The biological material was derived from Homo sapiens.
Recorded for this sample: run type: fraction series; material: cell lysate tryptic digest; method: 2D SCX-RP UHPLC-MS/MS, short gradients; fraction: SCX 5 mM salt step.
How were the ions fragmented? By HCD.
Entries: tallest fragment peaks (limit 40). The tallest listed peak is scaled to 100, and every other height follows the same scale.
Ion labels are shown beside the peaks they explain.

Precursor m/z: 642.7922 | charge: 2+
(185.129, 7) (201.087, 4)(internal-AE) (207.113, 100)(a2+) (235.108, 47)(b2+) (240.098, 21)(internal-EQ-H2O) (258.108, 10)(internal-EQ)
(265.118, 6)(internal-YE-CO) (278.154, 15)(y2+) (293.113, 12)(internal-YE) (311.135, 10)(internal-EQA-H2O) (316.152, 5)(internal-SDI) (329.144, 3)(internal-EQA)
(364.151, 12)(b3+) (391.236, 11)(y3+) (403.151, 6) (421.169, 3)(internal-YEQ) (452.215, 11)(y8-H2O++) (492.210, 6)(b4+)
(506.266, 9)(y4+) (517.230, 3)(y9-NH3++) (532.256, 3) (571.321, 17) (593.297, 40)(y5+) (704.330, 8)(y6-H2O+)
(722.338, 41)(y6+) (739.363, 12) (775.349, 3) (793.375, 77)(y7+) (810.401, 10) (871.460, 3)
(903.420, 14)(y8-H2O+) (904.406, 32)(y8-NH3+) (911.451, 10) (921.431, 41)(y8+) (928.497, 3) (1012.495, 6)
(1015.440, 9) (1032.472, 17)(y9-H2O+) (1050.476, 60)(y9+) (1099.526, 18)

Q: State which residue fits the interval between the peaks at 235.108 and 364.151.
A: The difference is 129.043, which corresponds to glutamate (E), residue mass 129.043.

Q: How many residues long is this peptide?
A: The peptide is 11 residues long.

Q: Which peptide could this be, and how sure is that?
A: AYEQAESDIMK
Chance of being right: 0.99

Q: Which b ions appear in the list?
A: b2, b3 and b4.

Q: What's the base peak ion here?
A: The ion a2+ gives the peak at m/z 207.113; it corresponds to the first 2 residues (AY), charge 1+, minus CO.